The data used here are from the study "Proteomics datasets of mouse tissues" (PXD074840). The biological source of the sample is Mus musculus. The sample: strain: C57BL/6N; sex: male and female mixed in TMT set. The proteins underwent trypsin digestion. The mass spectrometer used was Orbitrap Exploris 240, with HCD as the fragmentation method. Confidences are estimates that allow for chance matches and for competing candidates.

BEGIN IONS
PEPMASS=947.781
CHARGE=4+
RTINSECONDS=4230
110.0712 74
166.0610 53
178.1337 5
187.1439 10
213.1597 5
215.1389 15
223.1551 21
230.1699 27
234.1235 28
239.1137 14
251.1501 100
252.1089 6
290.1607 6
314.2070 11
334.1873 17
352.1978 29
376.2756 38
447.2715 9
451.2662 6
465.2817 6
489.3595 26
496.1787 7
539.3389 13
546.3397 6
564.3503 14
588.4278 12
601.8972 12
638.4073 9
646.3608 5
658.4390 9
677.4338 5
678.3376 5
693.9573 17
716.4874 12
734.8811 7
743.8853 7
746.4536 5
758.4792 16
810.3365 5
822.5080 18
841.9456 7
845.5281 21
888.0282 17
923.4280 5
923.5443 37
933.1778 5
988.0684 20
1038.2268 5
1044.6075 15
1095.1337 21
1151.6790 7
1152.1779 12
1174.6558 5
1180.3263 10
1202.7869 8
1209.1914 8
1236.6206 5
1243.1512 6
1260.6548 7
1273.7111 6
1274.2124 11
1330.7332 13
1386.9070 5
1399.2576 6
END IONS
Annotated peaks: 376.2756 y(1) +K[+229.1629], 489.3595 y(2) +I, 588.4278 y(3) +V, 716.4874 y(4) +Q, 845.5281 y(5) +E, 1202.7869 y(6) +K[+229.1629], 601.8972 y(6)²⁺, 658.4390 y(7)²⁺ +L, 1386.9070 y(8) +A, 693.9573 y(8)²⁺, 758.4792 y(9)²⁺ +E, 822.5080 y(10)²⁺ +Q, 888.0282 y(11)²⁺ +M, 923.5443 y(12)²⁺ +A, 988.0684 y(13)²⁺ +E, 1044.6075 y(14)²⁺ +L, 1095.1337 y(15)²⁺ +T, 1151.6790 y(16)²⁺ +I, 1209.1914 y(17)²⁺ +D, 1273.7111 y(18)²⁺ +E, 1330.7332 y(19)²⁺ +N, 1399.2576 y(20)²⁺ +H, 933.1778 y(20)³⁺, 251.1501 b(2) +IH, 352.1978 b(3) +T, 465.2817 b(4) +I, 564.3503 b(5) +V, 677.4338 b(6) +I, 743.8853 b(13)²⁺, 334.1873 b(3)-H2O, 447.2715 b(4)-H2O, 546.3397 b(5)-H2O, 746.4536 b(7)-H2O, 734.8811 b(13)-H2O²⁺, 841.9456 b(15)-H2O²⁺, 223.1551 a(2), 187.1439 internal-TI-CO, 213.1597 internal-IV, 215.1389 internal-TI, 239.1137 internal-HT, 252.1089 internal-HN, 314.2070 internal-TIV, 451.2662 internal-HTIV, 496.1787 internal-HNED, 110.0712 imm(H), 230.1699 cleaved tag, 1152.1779 y(16)²⁺+i, 1274.2124 y(18)²⁺+i
Rank 1: IHTIVISVQHNEDITLEAMQEALK[+229.1629]EQVIK[+229.1629]
Match confidence: 99%
Chemical formula: C162[13C]8H285N41[15N]2O51S
Monoisotopic mass: 3787.0959 Da
Bond coverage: 25 of 28
Source protein: S-adenosylmethionine synthase isoform type-1 (Mat1a, Q91X83)
Residues: 201-229
Taxon: Mus musculus
Neutral mass: 3787.095 Da